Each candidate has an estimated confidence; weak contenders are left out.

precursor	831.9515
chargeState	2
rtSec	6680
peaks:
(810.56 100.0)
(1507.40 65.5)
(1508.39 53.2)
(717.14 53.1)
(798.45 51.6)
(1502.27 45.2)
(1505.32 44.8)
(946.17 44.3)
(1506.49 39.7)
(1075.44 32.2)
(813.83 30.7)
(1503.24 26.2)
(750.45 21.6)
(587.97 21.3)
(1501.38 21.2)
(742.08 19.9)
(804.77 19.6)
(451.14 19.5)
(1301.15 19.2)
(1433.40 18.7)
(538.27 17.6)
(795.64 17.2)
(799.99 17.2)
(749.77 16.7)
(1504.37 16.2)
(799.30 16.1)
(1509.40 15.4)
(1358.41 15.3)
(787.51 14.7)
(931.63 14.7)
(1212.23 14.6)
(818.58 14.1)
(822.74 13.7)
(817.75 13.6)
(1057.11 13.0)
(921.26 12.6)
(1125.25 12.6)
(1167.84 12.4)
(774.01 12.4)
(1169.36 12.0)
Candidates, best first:
  (tmtpro)-GPEEGFGFSK(tmtpro): 99%
Formula: C64[13C]14H117N13[15N]4O22
Theoretical neutral mass: 1661.8910 Da
Mass error: -1.5 ppm
Share of listed intensity explained: 26%
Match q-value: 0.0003
Order not shown by the fragments: G1-E3, G7-F8
Fragment annotation:
y1	451.14
y2 or y7^2+	538.27
b3	587.97
b4	717.14
y4	742.08
b5	774.01
precursor-H2O^2+	822.74
b6	921.26
y6	946.17
y7	1075.44
b8	1125.25
b9	1212.23

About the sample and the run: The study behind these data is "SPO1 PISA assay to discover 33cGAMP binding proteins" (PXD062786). Material from Bacillus phage SPO1 was analysed. Sample details: material: phage-infected cell lysate; extract: soluble protein after heat treatment (PISA); multiplexed conditions: buffer control, 3′3′-cGAMP 200 µM, 3′3′-cGG 200 µM; heat gradient 48–58 °C. The digestion used trypsin. Measured on Orbitrap Eclipse (CID). Fragments were measured at unit resolution, so match them within 0.5 m/z.